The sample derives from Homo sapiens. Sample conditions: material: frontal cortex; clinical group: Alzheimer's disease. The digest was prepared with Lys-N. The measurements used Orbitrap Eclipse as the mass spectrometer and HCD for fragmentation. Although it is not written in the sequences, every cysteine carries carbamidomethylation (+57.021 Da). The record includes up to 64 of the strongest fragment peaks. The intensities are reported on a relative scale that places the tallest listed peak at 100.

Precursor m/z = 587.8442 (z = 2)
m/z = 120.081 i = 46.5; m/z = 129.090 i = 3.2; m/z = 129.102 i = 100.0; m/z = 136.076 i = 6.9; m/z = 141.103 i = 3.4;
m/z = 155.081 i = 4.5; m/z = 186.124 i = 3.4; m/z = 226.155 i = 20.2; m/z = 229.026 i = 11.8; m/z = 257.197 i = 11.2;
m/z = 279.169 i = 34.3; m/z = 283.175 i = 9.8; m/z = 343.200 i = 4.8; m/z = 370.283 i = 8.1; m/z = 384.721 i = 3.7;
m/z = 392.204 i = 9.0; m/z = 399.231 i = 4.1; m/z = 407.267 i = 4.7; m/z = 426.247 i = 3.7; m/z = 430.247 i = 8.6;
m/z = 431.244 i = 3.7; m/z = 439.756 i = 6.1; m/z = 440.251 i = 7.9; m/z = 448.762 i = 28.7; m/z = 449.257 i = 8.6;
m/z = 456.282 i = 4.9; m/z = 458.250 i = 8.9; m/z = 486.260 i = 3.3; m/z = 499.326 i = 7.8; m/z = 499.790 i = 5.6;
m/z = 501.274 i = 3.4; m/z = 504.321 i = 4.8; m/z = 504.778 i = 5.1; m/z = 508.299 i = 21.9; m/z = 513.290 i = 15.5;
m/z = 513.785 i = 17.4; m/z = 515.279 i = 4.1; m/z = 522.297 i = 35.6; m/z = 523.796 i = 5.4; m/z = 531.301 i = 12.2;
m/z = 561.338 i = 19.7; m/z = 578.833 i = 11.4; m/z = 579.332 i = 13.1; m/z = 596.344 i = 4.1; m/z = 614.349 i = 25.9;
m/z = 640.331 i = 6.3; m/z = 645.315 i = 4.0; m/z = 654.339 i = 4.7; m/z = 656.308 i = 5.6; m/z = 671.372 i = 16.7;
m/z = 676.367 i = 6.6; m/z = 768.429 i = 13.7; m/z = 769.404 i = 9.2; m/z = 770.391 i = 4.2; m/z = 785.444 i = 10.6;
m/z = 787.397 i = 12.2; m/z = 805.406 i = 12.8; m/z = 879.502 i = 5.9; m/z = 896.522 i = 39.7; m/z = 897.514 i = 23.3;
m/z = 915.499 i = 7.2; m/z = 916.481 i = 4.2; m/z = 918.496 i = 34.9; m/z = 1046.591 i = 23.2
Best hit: KKLEDGPKFL
Certainty: very high, 99%
Mods: none
Chemical formula: C55H91N13O15
Precursor error: -1.6 ppm
Matched intensity: 64%
Backbone bonds with an ion: 9 of 9
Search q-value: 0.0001
Observed mass: 1173.674 Da
Order not fixed by the main ion series: none
Peak annotations: 120.081 -> immonium F | 155.081 -> internal GP | 226.155 -> internal PK | 257.197 -> b2 | 279.169 -> y2 | 283.175 -> internal GPK | 370.283 -> b3 | 384.721 -> b7^2 | 407.267 -> y3 | 430.247 -> internal GPKF | 439.756 -> b8-H2O^2 | 440.251 -> b8-NH3^2 | 448.762 -> b8^2 | 486.260 -> internal KLED | 499.326 -> b4 | 504.321 -> y4 | 513.290 -> b9-H2O^2 | 513.785 -> b9-NH3^2 | 515.279 -> y9-NH3^2 | 522.297 -> b9^2 | 523.796 -> y9^2 | 561.338 -> y5 | 578.833 -> prec-H2O^2 | 579.332 -> prec-NH3^2 | 596.344 -> b5-H2O | 614.349 -> b5 | 654.339 -> b6-NH3 | 671.372 -> b6 | 676.367 -> y6 | 768.429 -> b7 | 787.397 -> y7-H2O | 805.406 -> y7 | 879.502 -> b8-NH3 | 896.522 -> b8 | 918.496 -> y8 | 1046.591 -> y9